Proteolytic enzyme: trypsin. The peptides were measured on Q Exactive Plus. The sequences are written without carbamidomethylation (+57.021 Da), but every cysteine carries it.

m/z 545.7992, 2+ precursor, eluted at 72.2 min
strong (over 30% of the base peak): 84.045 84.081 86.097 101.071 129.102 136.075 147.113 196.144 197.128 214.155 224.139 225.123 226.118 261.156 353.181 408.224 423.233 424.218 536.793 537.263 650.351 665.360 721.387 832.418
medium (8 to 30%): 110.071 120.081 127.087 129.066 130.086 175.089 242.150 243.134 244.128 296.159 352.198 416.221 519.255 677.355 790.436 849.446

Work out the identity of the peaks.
{"147.113": "y1", "261.156": "y2", "408.224": "y3", "537.263": "y4", "650.351": "y5", "721.387": "y6", "849.446": "y7", "242.150": "b2", "129.102": "y1-H2O", "130.086": "y1-NH3", "244.128": "y2-NH3", "519.255": "y4-H2O", "832.418": "y7-NH3", "416.221": "y7-H2O²⁺", "224.139": "b2-H2O", "225.123": "b2-NH3", "352.198": "b3-H2O", "353.181": "b3-NH3", "423.233": "b4-H2O", "424.218": "b4-NH3", "665.360": "b6-H2O", "101.071": "a1", "214.155": "a2", "536.793": "prec-H2O²⁺", "243.134": "internal-IE", "84.045": "imm(E-H2O)", "84.081": "imm(K-NH3)", "86.097": "imm(L/I)", "120.081": "imm(F)"}

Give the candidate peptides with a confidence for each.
{"QLQAIEFNK": "99%"}

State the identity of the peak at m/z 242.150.
m/z 242.150 is identified as b2, representing the first 2 residues (QL), charge 1+.

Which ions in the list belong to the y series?
y1, y2, y3, y4, y5, y6 and y7.